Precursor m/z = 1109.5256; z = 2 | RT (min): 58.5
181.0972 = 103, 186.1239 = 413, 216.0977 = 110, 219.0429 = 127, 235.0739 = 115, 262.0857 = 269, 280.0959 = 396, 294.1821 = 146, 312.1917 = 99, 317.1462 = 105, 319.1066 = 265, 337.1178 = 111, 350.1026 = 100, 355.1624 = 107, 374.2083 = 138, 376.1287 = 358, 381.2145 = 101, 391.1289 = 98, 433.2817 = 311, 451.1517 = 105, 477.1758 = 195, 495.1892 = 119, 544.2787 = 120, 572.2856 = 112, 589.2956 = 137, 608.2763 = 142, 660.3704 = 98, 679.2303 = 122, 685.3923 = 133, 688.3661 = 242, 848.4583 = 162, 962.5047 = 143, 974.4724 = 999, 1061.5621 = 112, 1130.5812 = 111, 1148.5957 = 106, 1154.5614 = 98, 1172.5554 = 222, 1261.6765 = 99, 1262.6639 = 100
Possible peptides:
1. STGKPTLYNVSLIM[+15.9949]SDTGGTC[+57.0215] | firm, 99%
Mods: oxidation on M14 and carbamidomethylation on C21 | Molecular formula: C92H152N24O35S2 | Mass error: +3.3 ppm | Cleavages seen: 10 of 20 | Precursor neutral mass: 2217.037 Da | Peptide ends: one end was not made by the enzyme
Ions assigned: y2 at 280.0959, y3 at 337.1178, y5 at 495.1892, b4 at 374.2083, b7 at 685.3923, b8 at 848.4583, b9 at 962.5047, b10 at 1061.5621, b11 at 1148.5957, b12 at 1261.6765, y2-H2O at 262.0857, y3-H2O at 319.1066, y4-H2O at 376.1287, y5-H2O at 477.1758, y7-H2O at 679.2303, b11-H2O at 1130.5812, int. TGG at 216.0977, int. PTL-H2O at 294.1821, int. PTL at 312.1917, int. TGGT at 317.1462, int. M[+15.9949]SD at 350.1026, int. M[+15.9949]SDT at 451.1517, int. PTLYN at 589.2956, int. PTLYNV at 688.3661

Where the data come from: Protease: trypsin. Spectra were acquired by HCD fragmentation; the instrument was Q Exactive.